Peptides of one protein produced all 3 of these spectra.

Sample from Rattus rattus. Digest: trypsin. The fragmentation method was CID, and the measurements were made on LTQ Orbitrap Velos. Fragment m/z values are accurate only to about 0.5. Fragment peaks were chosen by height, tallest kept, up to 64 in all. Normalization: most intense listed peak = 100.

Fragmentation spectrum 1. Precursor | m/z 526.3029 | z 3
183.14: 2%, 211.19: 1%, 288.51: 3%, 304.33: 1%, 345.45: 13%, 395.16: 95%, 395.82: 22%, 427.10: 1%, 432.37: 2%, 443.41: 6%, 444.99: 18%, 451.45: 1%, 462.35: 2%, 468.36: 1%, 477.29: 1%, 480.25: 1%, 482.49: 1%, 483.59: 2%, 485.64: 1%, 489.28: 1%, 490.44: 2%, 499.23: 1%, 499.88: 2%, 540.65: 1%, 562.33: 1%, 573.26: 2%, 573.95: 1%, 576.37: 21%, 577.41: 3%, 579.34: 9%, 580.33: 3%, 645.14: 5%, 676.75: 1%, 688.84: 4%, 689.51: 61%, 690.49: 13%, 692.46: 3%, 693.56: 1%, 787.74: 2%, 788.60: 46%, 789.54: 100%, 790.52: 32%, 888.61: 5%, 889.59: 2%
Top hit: (itraq8)-DGVIVPIFQER, high, 99%
Fragment ions: {"345.45": "b_4²⁺", "395.16": "b_5²⁺ or y_6²⁺", "432.37": "y_3", "443.41": "b_6²⁺", "444.99": "y_7²⁺", "499.88": "b_7²⁺", "576.37": "b_3", "577.41": "b_3 13C", "579.34": "y_4", "580.33": "y_4 13C", "689.51": "b_4", "690.49": "b_4 13C", "692.46": "y_5", "693.56": "y_5 13C", "788.60": "b_5", "789.54": "y_6", "790.52": "y_6 13C", "888.61": "y_7", "889.59": "y_7 13C"}

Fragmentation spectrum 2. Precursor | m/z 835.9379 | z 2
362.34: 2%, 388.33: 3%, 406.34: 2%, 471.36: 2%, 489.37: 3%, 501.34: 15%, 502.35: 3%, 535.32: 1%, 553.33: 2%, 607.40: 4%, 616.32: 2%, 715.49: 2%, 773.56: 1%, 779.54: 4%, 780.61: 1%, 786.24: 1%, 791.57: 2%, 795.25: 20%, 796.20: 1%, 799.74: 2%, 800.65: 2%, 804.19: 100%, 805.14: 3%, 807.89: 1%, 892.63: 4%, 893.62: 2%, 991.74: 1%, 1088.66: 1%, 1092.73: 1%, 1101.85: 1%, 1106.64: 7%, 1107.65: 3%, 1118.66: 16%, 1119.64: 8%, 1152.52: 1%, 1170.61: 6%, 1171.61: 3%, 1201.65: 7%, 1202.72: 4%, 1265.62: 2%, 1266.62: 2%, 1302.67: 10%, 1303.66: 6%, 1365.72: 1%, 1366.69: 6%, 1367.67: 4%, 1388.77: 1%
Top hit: (itraq8)-TM(ox)PELYDLVNR, high, 99%
Fragment ions: {"388.33": "y_3", "501.34": "y_4", "502.35": "y_4 13C", "553.33": "b_2", "1118.66": "y_9", "1119.64": "y_9 13C", "1170.61": "b_7", "1171.61": "b_7 13C"}

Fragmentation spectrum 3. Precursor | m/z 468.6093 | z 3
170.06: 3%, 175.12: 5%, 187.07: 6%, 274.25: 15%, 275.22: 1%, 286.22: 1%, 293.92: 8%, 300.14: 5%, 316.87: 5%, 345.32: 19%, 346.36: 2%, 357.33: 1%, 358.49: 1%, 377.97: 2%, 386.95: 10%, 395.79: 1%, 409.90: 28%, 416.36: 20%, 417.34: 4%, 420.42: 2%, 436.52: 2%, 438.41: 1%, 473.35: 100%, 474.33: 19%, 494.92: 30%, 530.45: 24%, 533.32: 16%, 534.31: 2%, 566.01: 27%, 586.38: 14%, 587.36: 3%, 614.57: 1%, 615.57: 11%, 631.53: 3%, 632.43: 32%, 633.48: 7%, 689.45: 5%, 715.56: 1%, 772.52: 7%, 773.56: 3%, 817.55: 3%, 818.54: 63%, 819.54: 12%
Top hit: (itraq8)-DLVGELGAAVR, high, 99%
Fragment ions: {"175.12": "y_1", "274.25": "y_2", "293.92": "y_6²⁺", "316.87": "b_3²⁺", "345.32": "y_3", "386.95": "y_8²⁺", "409.90": "b_5²⁺", "416.36": "y_4", "417.34": "y_4 13C", "473.35": "y_5", "474.33": "y_5 13C", "494.92": "b_7²⁺", "530.45": "b_8²⁺", "533.32": "b_2", "534.31": "b_2 13C", "566.01": "b_9²⁺", "586.38": "y_6", "587.36": "y_6 13C", "615.57": "b_10²⁺", "632.43": "b_3", "633.48": "b_3 13C", "689.45": "b_4", "772.52": "y_8", "773.56": "y_8 13C", "818.54": "b_5", "819.54": "b_5 13C"}

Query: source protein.
Tissue alpha-L-fucosidase (Fuca1, P17164, Rattus norvegicus).

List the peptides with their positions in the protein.
DLVGELGAAVR (159-169), TMPELYDLVNR (207-217), DGVIVPIFQER (340-350).

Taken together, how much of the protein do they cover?
They cover 33 of 462 residues (7%).